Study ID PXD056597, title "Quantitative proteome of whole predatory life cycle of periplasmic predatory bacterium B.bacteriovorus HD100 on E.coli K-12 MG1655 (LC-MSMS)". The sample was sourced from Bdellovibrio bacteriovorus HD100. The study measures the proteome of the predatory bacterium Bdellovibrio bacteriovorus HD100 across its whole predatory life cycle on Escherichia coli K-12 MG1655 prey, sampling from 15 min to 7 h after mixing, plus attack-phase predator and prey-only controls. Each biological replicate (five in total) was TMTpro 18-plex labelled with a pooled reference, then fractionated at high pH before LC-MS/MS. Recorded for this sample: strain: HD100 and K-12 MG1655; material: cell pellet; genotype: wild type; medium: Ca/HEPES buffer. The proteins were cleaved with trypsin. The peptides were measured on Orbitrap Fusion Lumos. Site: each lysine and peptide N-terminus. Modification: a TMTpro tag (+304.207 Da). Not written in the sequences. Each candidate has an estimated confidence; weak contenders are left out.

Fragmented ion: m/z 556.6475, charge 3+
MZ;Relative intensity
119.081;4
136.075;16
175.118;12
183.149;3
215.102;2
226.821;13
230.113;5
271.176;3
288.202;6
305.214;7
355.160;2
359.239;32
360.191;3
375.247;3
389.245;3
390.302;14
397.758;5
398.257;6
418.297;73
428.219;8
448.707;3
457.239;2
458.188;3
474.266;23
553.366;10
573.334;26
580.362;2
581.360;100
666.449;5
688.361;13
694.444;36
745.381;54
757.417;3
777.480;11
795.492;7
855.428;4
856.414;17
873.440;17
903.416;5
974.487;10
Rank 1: IYLTQGDVDAIR
Match confidence: very high, 99%
Modified residues: only the fixed ones | Molecular formula: C68[13C]7H123N17[15N]2O23 | Theoretical neutral mass: 1666.9215 Da | Bond coverage: 11 of 11 | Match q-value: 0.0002 | Taxon: Bdellovibrio bacteriovorus | Residues whose order the peaks leave open: none
Peak annotations:
y1 175.118
y2 288.202
y3 359.239
y4 474.266
y5 573.334
y6 688.361
y7 745.381
y8 873.440
y9 974.487
b1 418.297
b2 581.360
b3 694.444
b4 795.492
y2-NH3 271.176
y4-NH3 457.239
y8-H2O 855.428
y8-NH3 856.414
y8-H2O²⁺ 428.219
b4-H2O 777.480
a1 390.302
a2 553.366
a3 666.449
DV internal 215.102
TQ internal 230.113
Imm-Y 136.075
tag ion 305.214